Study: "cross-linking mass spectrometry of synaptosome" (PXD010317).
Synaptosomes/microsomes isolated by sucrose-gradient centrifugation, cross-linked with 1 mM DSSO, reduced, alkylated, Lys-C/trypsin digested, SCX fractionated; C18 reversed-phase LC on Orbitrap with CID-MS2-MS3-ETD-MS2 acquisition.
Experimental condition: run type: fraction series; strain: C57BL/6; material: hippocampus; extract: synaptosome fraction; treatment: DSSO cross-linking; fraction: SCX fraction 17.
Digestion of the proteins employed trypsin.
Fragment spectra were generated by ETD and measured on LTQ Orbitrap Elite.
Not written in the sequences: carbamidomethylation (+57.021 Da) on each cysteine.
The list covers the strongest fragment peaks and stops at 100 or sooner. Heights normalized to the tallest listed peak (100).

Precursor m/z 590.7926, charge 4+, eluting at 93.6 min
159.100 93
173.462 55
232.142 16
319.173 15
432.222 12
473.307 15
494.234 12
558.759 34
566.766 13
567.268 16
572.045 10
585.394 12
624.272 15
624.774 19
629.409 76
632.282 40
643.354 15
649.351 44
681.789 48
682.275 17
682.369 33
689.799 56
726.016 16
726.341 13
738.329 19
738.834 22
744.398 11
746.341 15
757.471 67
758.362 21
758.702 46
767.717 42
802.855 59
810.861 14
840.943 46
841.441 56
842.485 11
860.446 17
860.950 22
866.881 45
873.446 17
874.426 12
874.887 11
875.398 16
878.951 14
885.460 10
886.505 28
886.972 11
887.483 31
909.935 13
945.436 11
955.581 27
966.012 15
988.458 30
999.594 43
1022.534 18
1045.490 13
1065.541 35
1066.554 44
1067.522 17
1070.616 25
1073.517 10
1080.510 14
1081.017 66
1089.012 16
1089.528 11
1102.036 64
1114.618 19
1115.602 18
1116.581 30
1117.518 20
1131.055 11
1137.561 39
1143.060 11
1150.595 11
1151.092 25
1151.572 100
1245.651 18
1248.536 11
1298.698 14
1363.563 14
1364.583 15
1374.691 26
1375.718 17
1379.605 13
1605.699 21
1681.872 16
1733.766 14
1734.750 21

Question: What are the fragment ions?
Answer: 159.100 z1+ | 494.234 z8++ | 558.759 z9++ | 624.272 z10++ | 681.789 z11++ | 738.329 z12++ | 802.855 z13++ | 866.881 z14++ | 988.458 z16++ | 1080.510 z18++ | 758.362 z19+++ | 473.307 c5+ | 629.409 c6+ | 757.471 c7+ | 886.505 c8+ | 999.594 c9+ | 1114.618 c10+ | 1245.651 c11+ | 1374.691 c12+ | 874.426 c15++ | 909.935 c16++ | 1102.036 c19++ | 744.398 z6+H+ | 873.446 z7+H+ | 1117.518 z9+H+ | 1605.699 z13+H+ | 1733.766 z14+H+ | 624.774 z10++ iso1 | 738.834 z12++ iso1 | 758.702 z19+++ iso1

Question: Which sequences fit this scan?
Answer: ALAISRQEIDMEDEEADLRR (confidence 0.99)

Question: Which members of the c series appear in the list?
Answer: c5, c6, c7, c8, c9, c10, c11, c12, c15, c16 and c19.

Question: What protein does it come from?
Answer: Ataxin-3 (Atxn3, Q9CVD2), residues 232 to 251.